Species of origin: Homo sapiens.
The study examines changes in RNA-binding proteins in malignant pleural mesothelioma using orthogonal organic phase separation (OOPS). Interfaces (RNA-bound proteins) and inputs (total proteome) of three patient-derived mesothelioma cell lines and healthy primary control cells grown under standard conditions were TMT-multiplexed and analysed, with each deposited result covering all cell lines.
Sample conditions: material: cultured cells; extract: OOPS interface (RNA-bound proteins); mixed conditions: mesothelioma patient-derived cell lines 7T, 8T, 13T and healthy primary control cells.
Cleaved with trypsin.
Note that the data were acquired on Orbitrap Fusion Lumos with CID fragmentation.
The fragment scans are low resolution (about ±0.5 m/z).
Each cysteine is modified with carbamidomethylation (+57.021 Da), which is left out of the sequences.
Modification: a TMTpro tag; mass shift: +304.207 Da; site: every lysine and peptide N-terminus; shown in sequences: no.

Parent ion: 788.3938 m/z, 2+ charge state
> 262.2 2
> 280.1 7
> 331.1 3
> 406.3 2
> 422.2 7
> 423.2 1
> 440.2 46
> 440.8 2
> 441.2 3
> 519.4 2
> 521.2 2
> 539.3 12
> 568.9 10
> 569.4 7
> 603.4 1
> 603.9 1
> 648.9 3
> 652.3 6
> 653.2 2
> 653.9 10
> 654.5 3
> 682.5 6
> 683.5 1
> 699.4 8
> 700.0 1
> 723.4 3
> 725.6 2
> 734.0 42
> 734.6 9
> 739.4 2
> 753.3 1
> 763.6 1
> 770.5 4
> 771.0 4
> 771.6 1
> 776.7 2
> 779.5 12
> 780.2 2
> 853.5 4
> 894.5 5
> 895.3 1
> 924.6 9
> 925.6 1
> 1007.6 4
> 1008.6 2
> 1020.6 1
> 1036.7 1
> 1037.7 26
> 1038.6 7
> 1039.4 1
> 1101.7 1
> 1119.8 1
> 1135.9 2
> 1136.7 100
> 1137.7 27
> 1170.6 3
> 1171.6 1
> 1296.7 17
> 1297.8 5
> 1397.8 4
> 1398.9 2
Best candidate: TYLGNALVCTC [99%]
PTMs: only the fixed ones; Calculated mass: 1574.7757 Da; Mass error: -1.7 ppm; Share of listed intensity explained: 73%; Backbone bonds with an ion: 9 of 10; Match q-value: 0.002; From protein: Fibronectin (FN1, P02751); Organism: Homo sapiens; Precursor neutral mass: 1574.773 Da
Labelled peaks: b8 = 1136.7, y3 = 440.2, b8 isotope = 1137.7, b7 = 1037.7, b9 = 1296.7, y4 = 539.3, parent-H2O++ = 779.5, b6 = 924.6, y3-H2O = 422.2, b2 = 569.4, y2 = 280.1, b7 isotope = 1038.6, y5 = 652.3, b3 = 682.5, b9 isotope = 1297.8, y8 = 894.5, b10 = 1397.8, y9 = 1007.6, b5 = 853.5, y10 = 1170.6, y6 = 723.4, a3 = 654.5, b1 = 406.3, y4-H2O = 521.2, y2-H2O = 262.2, b10 isotope = 1398.9, y5 isotope = 653.2, y9 isotope = 1008.6, y10 isotope = 1171.6, b6 isotope = 925.6, y3-H2O isotope = 423.2, b3 isotope = 683.5